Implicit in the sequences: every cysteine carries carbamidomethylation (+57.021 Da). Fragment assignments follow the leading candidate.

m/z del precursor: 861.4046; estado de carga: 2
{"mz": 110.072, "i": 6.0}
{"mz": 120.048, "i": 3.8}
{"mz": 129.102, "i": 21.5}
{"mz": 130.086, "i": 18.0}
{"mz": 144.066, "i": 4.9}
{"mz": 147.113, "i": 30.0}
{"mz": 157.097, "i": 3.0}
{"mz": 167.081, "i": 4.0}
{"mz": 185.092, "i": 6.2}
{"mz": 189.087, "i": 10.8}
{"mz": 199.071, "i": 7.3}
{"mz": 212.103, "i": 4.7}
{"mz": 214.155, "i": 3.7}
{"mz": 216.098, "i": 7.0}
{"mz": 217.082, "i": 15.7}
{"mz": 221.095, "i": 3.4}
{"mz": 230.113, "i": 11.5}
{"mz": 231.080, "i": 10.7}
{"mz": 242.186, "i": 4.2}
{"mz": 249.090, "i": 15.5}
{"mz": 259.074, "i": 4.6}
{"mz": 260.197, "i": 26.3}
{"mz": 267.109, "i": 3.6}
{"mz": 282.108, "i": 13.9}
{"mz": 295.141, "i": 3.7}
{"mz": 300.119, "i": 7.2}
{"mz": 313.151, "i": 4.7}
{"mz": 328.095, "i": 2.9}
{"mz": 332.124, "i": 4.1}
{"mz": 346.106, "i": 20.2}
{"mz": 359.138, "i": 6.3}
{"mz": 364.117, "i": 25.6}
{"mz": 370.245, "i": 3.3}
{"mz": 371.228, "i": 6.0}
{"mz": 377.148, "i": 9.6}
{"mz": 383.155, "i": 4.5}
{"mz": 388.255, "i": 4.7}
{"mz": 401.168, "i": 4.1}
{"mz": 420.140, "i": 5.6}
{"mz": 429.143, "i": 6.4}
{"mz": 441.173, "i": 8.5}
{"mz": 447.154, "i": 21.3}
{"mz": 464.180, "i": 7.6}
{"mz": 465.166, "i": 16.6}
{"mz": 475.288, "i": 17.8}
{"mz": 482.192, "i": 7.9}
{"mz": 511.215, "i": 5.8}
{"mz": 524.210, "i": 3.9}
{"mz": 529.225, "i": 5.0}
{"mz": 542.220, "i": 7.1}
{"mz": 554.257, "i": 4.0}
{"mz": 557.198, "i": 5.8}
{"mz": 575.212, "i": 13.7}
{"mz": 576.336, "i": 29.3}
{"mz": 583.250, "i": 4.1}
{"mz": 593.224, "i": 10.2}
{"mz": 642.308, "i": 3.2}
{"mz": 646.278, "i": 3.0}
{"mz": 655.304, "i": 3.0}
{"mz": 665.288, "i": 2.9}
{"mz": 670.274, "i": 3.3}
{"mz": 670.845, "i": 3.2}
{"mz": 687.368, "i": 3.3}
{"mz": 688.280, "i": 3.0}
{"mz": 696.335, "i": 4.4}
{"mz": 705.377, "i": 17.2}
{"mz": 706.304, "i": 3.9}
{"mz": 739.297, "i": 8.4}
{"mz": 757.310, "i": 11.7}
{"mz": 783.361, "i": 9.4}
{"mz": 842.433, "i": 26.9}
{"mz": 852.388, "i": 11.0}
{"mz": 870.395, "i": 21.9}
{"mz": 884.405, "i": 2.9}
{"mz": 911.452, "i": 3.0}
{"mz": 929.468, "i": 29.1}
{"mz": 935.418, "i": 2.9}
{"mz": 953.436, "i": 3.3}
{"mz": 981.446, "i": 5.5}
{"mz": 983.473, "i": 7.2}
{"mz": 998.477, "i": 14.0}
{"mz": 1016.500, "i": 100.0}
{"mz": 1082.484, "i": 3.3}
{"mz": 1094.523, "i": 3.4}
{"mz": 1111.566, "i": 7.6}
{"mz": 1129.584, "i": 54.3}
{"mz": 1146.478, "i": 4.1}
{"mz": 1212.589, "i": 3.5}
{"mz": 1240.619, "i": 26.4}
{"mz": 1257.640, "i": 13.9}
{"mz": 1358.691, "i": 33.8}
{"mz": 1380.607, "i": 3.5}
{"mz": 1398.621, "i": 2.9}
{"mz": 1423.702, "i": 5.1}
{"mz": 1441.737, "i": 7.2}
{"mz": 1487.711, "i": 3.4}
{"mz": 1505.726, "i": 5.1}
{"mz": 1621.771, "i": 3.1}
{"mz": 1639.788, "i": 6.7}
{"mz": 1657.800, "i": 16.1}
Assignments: 110.072 imm H, 129.102 y1-H2O, 130.086 y1-NH3, 147.113 y1, 189.087 a2, 199.071 b2-H2O, 212.103 TQ-H2O internal, 216.098 SQ internal, 217.082 b2, 221.095 TM(ox)-CO internal, 230.113 TQ internal, 231.080 TM(ox)-H2O internal, 242.186 y2-H2O, 249.090 TM(ox) internal, 260.197 y2, 267.109 HE internal, 300.119 b3-CH4SO, 346.106 b3-H2O, 359.138 M(ox)TQ-H2O internal, 364.117 b3, 370.245 y3-H2O, 371.228 y3-NH3, 377.148 M(ox)TQ internal, 388.255 y3, 401.168 b4-CH4SO, 441.173 SSHE internal, 447.154 b4-H2O, 465.166 b4, 475.288 y4, 529.225 b5-CH4SO, 575.212 b5-H2O, 576.336 y5, 593.224 b5, 642.308 b6-CH4SO, 670.845 y12-H2O++, 687.368 y6-H2O, 705.377 y6, 706.304 b6, 842.433 y7, 911.452 y8-H2O, 929.468 y8, 953.436 b9-CH4SO, 1016.500 y9, 1111.566 y10-H2O, 1129.584 y10, 1146.478 b10, 1240.619 y11-NH3, 1257.640 y11, 1358.691 y12, 1398.621 b13-CH4SO, 1441.737 y13-CH4SO, 1487.711 y13-H2O, 1505.726 y13
Likeliest peptide: DTM(ox)TQISSHETSQLK [0.99]
Mods: oxidation on M3; Monoisotopic mass: 1720.7938 Da; Precursor error: +0.5 ppm; Matched intensity: 73%; Bonds covered: 13 of 14; Measured neutral mass: 1720.795 Da

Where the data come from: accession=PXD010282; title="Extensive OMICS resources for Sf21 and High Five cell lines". The study covers Spodoptera frugiperda and Trichoplusia ni. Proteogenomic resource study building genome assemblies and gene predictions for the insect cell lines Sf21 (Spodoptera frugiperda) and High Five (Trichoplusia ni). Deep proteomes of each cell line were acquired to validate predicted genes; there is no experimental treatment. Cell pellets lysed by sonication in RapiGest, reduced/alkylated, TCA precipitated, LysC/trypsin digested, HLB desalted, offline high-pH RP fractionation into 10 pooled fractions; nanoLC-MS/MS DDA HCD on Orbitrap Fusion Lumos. Sample conditions: strain: Sf21; material: cells; extract: tryptic peptides, high pH reversed-phase prefractionated; method: MaxQuant Andromeda peak list, HCD FTMS. The digest was prepared with trypsin. These are deconvoluted peaks, so an ion of higher charge, the precursor included, can appear at its 1+ m/z.